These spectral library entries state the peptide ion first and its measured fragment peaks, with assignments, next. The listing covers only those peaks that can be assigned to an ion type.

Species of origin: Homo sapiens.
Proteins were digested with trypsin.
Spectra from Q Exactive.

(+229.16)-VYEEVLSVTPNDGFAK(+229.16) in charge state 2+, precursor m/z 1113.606
#1 productMz:230.170 | intensity:999 | id:whole tag
#2 productMz:301.244 | intensity:296 | id:a1
#3 productMz:329.238 | intensity:486 | id:b1
#4 productMz:376.276 | intensity:327 | id:y1
#5 productMz:447.312 | intensity:245 | id:y2
#6 productMz:621.344 | intensity:386 | id:b3
#7 productMz:651.402 | intensity:411 | id:y4
#8 productMz:722.391 | intensity:190 | id:a4
#9 productMz:750.387 | intensity:826 | id:b4
#10 productMz:849.454 | intensity:397 | id:b5
#11 productMz:962.533 | intensity:205 | id:b6
#12 productMz:977.524 | intensity:310 | id:y7
#13 productMz:1031.563 | intensity:270 | id:b7-H2O
#14 productMz:1049.570 | intensity:208 | id:b7
Assignment confidence: secure

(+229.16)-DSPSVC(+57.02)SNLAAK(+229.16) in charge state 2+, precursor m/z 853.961
#1 productMz:185.091 | intensity:76 | id:int SP
#2 productMz:230.170 | intensity:999 | id:whole tag
#3 productMz:345.197 | intensity:693 | id:b1
#4 productMz:362.112 | intensity:70 | id:int C(+57.02)SN
#5 productMz:376.275 | intensity:558 | id:y1
#6 productMz:404.233 | intensity:360 | id:a2
#7 productMz:432.228 | intensity:324 | id:b2
#8 productMz:447.312 | intensity:360 | id:y2
#9 productMz:518.349 | intensity:290 | id:y3
#10 productMz:598.303 | intensity:118 | id:b4-H2O
#11 productMz:616.313 | intensity:343 | id:b4
#12 productMz:631.433 | intensity:98 | id:y4
#13 productMz:715.383 | intensity:162 | id:b5
#14 productMz:745.473 | intensity:93 | id:y5
#15 productMz:832.508 | intensity:103 | id:y6
#16 productMz:847.416 | intensity:132 | id:a6
#17 productMz:875.411 | intensity:140 | id:b6
#18 productMz:962.446 | intensity:96 | id:b7
#19 productMz:992.542 | intensity:166 | id:y7
#20 productMz:1048.491 | intensity:95 | id:a8
#21 productMz:1076.487 | intensity:423 | id:b8
#22 productMz:1189.573 | intensity:143 | id:b9
Assignment confidence: secure

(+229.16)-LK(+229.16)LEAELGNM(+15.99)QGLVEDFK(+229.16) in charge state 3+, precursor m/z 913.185
#1 productMz:120.081 | intensity:72 | id:imm(F)
#2 productMz:230.170 | intensity:999 | id:whole tag
#3 productMz:315.259 | intensity:116 | id:a1
#4 productMz:343.254 | intensity:108 | id:b1
#5 productMz:350.759 | intensity:83 | id:b2++
#6 productMz:376.275 | intensity:287 | id:y1
#7 productMz:523.344 | intensity:673 | id:y2
#8 productMz:638.371 | intensity:276 | id:y3
#9 productMz:672.516 | intensity:94 | id:a2
#10 productMz:700.512 | intensity:193 | id:b2
#11 productMz:749.404 | intensity:77 | id:y4-H2O
#12 productMz:767.413 | intensity:265 | id:y4
#13 productMz:785.600 | intensity:121 | id:a3
#14 productMz:813.597 | intensity:158 | id:b3
#15 productMz:866.481 | intensity:217 | id:y5
#16 productMz:942.639 | intensity:590 | id:b4
#17 productMz:979.564 | intensity:52 | id:y6
#18 productMz:985.682 | intensity:118 | id:a5
#19 productMz:1013.676 | intensity:289 | id:b5
#20 productMz:1036.586 | intensity:118 | id:y7
#21 productMz:1114.724 | intensity:346 | id:a6
#22 productMz:1142.718 | intensity:827 | id:b6
#23 productMz:1227.807 | intensity:87 | id:a7
#24 productMz:1255.802 | intensity:222 | id:b7
#25 productMz:1312.825 | intensity:272 | id:b8
#26 productMz:1398.874 | intensity:94 | id:a9
#27 productMz:1426.868 | intensity:289 | id:b9
#28 productMz:1509.903 | intensity:142 | id:b10-CH4SO
Assignment confidence: secure

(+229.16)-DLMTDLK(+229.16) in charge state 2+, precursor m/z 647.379
#1 productMz:230.170 | intensity:989 | id:whole tag
#2 productMz:345.197 | intensity:999 | id:b1
#3 productMz:376.276 | intensity:405 | id:y1
#4 productMz:430.286 | intensity:217 | id:a2
#5 productMz:458.280 | intensity:455 | id:b2
#6 productMz:489.360 | intensity:897 | id:y2
#7 productMz:561.327 | intensity:79 | id:a3
#8 productMz:589.323 | intensity:280 | id:b3
#9 productMz:604.387 | intensity:152 | id:y3
#10 productMz:638.372 | intensity:71 | id:prec-H2O++
#11 productMz:690.364 | intensity:139 | id:b4
#12 productMz:705.435 | intensity:247 | id:y4
#13 productMz:787.390 | intensity:55 | id:b5-H2O
#14 productMz:805.396 | intensity:833 | id:b5
#15 productMz:836.477 | intensity:177 | id:y5
#16 productMz:918.485 | intensity:100 | id:b6
#17 productMz:949.558 | intensity:176 | id:y6
Assignment confidence: secure

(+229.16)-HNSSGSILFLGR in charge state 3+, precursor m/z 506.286
#1 productMz:110.071 | intensity:99 | id:imm(H)
#2 productMz:120.081 | intensity:297 | id:imm(F)
#3 productMz:158.093 | intensity:165 | id:y1-NH3
#4 productMz:175.119 | intensity:326 | id:y1
#5 productMz:184.118 | intensity:88 | id:b1++
#6 productMz:215.114 | intensity:233 | id:y2-NH3
#7 productMz:230.170 | intensity:467 | id:whole tag
#8 productMz:232.140 | intensity:183 | id:y2
#9 productMz:328.198 | intensity:181 | id:y3-NH3
#10 productMz:339.235 | intensity:288 | id:a1
#11 productMz:345.224 | intensity:355 | id:y3
#12 productMz:367.229 | intensity:773 | id:b1
#13 productMz:475.266 | intensity:93 | id:y4-NH3
#14 productMz:481.272 | intensity:634 | id:b2
#15 productMz:492.293 | intensity:924 | id:y4
#16 productMz:540.310 | intensity:210 | id:a3
#17 productMz:568.304 | intensity:492 | id:b3
#18 productMz:605.377 | intensity:999 | id:y5
#19 productMz:637.326 | intensity:188 | id:b4-H2O
#20 productMz:655.337 | intensity:191 | id:b4
#21 productMz:694.348 | intensity:221 | id:b5-H2O
#22 productMz:712.358 | intensity:343 | id:b5
#23 productMz:718.461 | intensity:175 | id:y6
#24 productMz:771.395 | intensity:377 | id:a6
#25 productMz:781.379 | intensity:706 | id:b6-H2O
#26 productMz:799.389 | intensity:481 | id:b6
#27 productMz:805.494 | intensity:103 | id:y7
#28 productMz:862.515 | intensity:202 | id:y8
#29 productMz:884.478 | intensity:89 | id:a7
#30 productMz:912.474 | intensity:74 | id:b7
#31 productMz:949.545 | intensity:105 | id:y9
Assignment confidence: secure

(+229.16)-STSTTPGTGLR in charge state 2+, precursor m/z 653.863
#1 productMz:175.119 | intensity:702 | id:y1
#2 productMz:230.170 | intensity:999 | id:whole tag
#3 productMz:313.151 | intensity:170 | id:int PGTG
#4 productMz:317.201 | intensity:307 | id:b1
#5 productMz:418.248 | intensity:157 | id:b2
#6 productMz:505.280 | intensity:293 | id:b3
#7 productMz:578.336 | intensity:256 | id:a4
#8 productMz:583.319 | intensity:149 | id:y6-NH3
#9 productMz:588.319 | intensity:221 | id:b4-H2O
#10 productMz:600.345 | intensity:434 | id:y6
#11 productMz:606.329 | intensity:373 | id:b4
#12 productMz:645.343 | intensity:140 | id:prec-NH3++
#13 productMz:679.383 | intensity:293 | id:a5
#14 productMz:707.375 | intensity:565 | id:b5
#15 productMz:861.459 | intensity:161 | id:b7
#16 productMz:889.466 | intensity:183 | id:y9
#17 productMz:990.524 | intensity:208 | id:y10
#18 productMz:1019.519 | intensity:225 | id:b9
Assignment confidence: secure